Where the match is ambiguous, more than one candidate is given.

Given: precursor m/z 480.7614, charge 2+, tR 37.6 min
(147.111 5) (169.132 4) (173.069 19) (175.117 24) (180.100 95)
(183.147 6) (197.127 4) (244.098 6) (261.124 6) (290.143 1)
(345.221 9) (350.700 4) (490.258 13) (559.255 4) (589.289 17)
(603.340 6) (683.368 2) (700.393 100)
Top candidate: no reliable match
Neutral mass: 959.508 Da

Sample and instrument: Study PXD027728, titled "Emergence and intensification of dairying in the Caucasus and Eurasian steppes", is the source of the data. The sample was sourced from Homo sapiens. The proteins underwent trypsin digestion. Instrument for these spectra: Q Exactive.